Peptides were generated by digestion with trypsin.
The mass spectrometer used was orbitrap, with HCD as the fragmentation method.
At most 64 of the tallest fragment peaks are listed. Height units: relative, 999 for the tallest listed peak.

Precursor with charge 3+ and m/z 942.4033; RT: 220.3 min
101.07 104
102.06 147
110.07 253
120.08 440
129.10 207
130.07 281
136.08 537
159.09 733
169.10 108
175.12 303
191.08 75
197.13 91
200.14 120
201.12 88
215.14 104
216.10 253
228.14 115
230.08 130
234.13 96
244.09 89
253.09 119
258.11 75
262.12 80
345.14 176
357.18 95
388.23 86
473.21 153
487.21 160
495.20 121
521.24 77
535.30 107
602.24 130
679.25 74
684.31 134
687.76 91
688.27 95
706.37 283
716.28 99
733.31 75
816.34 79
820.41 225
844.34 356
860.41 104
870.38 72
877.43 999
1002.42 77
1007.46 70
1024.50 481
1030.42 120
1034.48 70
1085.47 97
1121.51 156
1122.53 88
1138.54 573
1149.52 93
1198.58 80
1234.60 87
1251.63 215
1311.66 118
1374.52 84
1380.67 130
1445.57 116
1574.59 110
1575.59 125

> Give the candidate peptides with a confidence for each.
* YWHDGGQWNDDAELNFGNGNFNVR (confidence 0.99)

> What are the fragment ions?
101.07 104 Imm-Q
102.06 147 Imm-E
110.07 253 Imm-H
120.08 440 Imm-F
129.10 207 n/a
130.07 281 n/a
136.08 537 Imm-Y
159.09 733 Imm-W
169.10 108 n/a
175.12 303 y1
191.08 75 n/a
197.13 91 n/a
200.14 120 int. LN-28
201.12 88 n/a
215.14 104 n/a
216.10 253 n/a
228.14 115 int. LN
230.08 130 int. ND
234.13 96 int. NF-28
244.09 89 n/a
253.09 119 int. HD
258.11 75 n/a
262.12 80 int. NF
345.14 176 n/a
357.18 95 int. ELN
388.23 86 y3
473.21 153 n/a
487.21 160 b3
495.20 121 n/a
521.24 77 n/a
535.30 107 y4
602.24 130 b4
679.25 74 b11-17^2
684.31 134 n/a
687.76 91 b11^2
688.27 95 n/a
706.37 283 y6
716.28 99 b6
733.31 75 n/a
816.34 79 a7
820.41 225 y7
844.34 356 b7
860.41 104 y8-17
870.38 72 n/a
877.43 999 y8
1002.42 77 a8
1007.46 70 y9-17
1024.50 481 y9
1030.42 120 b8
1034.48 70 n/a
1085.47 97 n/a
1121.51 156 y10-17
1122.53 88 n/a
1138.54 573 y10
1149.52 93 n/a
1198.58 80 n/a
1234.60 87 y11-17
1251.63 215 y11
1311.66 118 n/a
1374.52 84 b11
1380.67 130 y12
1445.57 116 b12
1574.59 110 b13
1575.59 125 b13 M+1